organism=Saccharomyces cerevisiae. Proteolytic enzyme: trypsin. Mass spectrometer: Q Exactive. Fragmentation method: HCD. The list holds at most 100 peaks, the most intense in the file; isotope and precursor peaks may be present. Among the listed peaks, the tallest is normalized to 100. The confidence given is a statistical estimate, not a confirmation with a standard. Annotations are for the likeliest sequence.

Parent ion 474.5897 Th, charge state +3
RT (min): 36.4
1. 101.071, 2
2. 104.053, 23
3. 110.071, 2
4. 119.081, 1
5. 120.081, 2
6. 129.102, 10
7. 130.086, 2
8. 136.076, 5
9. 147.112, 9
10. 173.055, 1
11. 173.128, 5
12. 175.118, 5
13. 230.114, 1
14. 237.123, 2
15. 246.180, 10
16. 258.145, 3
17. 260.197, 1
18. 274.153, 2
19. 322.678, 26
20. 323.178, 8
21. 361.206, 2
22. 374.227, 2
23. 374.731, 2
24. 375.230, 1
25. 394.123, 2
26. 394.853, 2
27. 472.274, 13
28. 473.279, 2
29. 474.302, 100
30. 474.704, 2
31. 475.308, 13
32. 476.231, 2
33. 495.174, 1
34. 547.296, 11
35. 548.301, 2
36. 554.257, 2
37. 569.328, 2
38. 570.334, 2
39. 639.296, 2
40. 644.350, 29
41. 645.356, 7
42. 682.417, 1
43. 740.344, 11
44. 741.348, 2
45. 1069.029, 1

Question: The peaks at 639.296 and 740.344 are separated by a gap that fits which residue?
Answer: It works out to 101.048, which fits threonine (T) (residue mass 101.048).

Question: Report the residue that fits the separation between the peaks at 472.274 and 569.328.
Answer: The match is proline (P): gap 97.054, residue mass 97.053.

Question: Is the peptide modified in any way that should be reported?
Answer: No, none.

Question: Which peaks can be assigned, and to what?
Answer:
129.102	y1-H2O
130.086	y1-NH3
136.076	Y immonium
147.112	y1
246.180	y2
258.145	b2
361.206	y3
394.123	internal YDD
472.274	b4
473.279	b4 isotope
476.231	y4
569.328	b5
570.334	b5 isotope
639.296	y5
682.417	b6
740.344	y6
741.348	y6 isotope

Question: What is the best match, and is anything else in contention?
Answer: KETLPLTYDDVK
Certainty: almost certain, 99%
Alternative assignments: none found

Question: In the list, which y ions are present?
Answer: y1, y2, y3, y4, y5 and y6.

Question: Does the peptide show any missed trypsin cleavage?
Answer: Yes, 1: after K1.

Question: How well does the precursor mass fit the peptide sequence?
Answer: Since the calculated m/z is 474.5889, the error works out to +1.6 ppm.

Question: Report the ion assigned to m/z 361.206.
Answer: m/z 361.206 is labelled y3, which refers to the last 3 residues (DVK), charge 1+.